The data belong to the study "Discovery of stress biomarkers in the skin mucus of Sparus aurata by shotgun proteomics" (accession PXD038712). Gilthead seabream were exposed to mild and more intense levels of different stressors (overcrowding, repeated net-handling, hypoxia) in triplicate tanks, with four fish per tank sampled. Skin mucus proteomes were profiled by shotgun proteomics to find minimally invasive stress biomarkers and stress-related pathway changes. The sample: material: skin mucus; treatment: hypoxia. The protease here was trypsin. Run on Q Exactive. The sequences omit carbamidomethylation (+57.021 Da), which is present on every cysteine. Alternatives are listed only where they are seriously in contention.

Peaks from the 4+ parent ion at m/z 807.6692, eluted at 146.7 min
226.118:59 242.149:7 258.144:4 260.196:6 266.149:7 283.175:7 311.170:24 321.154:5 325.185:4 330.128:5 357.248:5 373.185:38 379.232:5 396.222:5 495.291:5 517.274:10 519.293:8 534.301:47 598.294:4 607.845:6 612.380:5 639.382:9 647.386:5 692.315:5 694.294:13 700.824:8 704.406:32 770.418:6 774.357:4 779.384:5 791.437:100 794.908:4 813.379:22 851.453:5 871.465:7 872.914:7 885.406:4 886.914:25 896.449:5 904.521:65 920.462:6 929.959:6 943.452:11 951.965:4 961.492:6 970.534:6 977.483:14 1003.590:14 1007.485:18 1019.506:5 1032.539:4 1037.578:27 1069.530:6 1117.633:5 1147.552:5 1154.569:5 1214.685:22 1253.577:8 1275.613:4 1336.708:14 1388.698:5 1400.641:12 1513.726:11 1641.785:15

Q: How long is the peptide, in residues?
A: 29 residues.

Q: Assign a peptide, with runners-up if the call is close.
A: PQFPGASAEFVDHLEFIQPNVISGIPVYR - 99%

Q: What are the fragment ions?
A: b2 226.118 | int(IQ) 242.149 | int(ISG) 258.144 | int(PNV) 311.170 | y2-NH3 321.154 | b3 373.185 | y7^2 396.222 | y4-NH3 517.274 | y4 534.301 | b6 598.294 | y11^2 607.845 | y5 647.386 | b13^2 692.315 | y6 704.406 | y7 791.437 | b15^2 813.379 | b9 885.406 | b16^2 886.914 | y8 904.521 | b17^2 943.452 | y9 1003.590 | b18^2 1007.485 | y10 1117.633 | y11 1214.685

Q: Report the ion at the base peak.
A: At m/z 791.437: y7, corresponding to the last 7 residues (SGIPVYR), charge 1+.

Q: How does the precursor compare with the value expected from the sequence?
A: The calculated m/z comes out at 807.6686, for an error of +0.8 ppm.

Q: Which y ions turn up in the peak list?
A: y4, y5, y6, y7, y8, y9, y10 and y11.